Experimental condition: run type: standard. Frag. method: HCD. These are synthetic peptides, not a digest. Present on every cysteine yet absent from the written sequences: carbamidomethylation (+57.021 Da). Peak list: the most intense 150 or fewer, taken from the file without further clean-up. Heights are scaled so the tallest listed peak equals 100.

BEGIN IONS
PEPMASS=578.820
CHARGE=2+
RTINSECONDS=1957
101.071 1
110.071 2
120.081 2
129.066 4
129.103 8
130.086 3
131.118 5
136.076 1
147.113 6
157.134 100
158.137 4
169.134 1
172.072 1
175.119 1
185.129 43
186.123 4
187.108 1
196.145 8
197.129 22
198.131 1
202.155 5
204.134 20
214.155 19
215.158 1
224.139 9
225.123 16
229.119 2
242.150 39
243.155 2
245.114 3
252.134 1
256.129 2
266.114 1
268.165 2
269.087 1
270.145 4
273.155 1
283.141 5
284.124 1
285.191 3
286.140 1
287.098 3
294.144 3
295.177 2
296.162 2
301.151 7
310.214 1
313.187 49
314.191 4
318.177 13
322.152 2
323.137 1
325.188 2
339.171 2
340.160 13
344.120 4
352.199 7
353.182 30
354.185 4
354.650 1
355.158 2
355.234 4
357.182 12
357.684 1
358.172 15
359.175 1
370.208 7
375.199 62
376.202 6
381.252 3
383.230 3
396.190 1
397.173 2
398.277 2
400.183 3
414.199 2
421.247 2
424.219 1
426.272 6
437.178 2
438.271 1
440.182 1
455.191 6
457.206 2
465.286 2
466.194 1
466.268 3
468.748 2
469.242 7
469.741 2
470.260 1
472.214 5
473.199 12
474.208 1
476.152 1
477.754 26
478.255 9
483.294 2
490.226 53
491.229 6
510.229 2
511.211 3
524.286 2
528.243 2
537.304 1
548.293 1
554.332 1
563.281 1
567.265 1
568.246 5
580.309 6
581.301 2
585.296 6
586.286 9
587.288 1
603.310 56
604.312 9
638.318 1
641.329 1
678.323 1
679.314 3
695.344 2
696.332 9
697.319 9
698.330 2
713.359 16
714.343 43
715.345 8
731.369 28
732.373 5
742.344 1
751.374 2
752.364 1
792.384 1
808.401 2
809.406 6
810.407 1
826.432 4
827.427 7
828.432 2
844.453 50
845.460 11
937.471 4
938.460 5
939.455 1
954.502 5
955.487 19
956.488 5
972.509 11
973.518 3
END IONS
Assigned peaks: y1 +K = 147.113, y2 +G = 204.134, y3 +N = 318.177, y4 +G = 375.199, y5 +D = 490.226, y6 +L = 603.310, y7 +Q = 731.369, y8 +L = 844.453, y9 +Q = 972.509, b2 +AL = 185.129, b3 +Q = 313.187, b4 +L = 426.272, b5 +Q = 554.332, y1-H2O = 129.103, y1-NH3 = 130.086, y2-H2O = 186.123, y2-NH3 = 187.108, y3-NH3 = 301.151, y4-NH3 = 358.172, y5-H2O = 472.214, y5-NH3 = 473.199, y6-H2O = 585.296, y6-NH3 = 586.286, y7-H2O = 713.359, y7-NH3 = 714.343, y7-H2O++ = 357.182, y8-NH3 = 827.427, y9-H2O = 954.502, y9-NH3 = 955.487, y9-H2O++ = 477.754, b3-H2O = 295.177, b3-NH3 = 296.162, b5-NH3 = 537.304, a2 = 157.134, a3 = 285.191, a4 = 398.277, int(GN) = 172.072, int(LQ-CO) = 214.155, int(LD) = 229.119, int(LQ) = 242.150, int(LDG) = 286.140, int(DGN) = 287.098, int(DGNG) = 344.120, int(LQL) = 355.234, int(QLQ) = 370.208, int(LDGN) = 400.183, int(QLDG) = 414.199, int(LQLD) = 470.260, int(LQLQ) = 483.294, Imm-Q = 101.071, a2 isotope = 158.137, int(LQ-CO) isotope = 215.158, int(LQ) isotope = 243.155, b3 isotope = 314.191, y7-H2O++ isotope = 357.684, y4-NH3 isotope = 359.175, y4 isotope = 376.202, y9-H2O++ isotope = 478.255, y5 isotope = 491.229, y6-NH3 isotope = 587.288, y6 isotope = 604.312, y7-NH3 isotope = 715.345, y7 isotope = 732.373, y8-NH3 isotope = 828.432, y8 isotope = 845.460, y9-NH3 isotope = 956.488, y9 isotope = 973.518
Best hit: ALQLQLDGNGK
Probability: 99%
Matched intensity: 74% | Residues the ladder does not order: A1-L2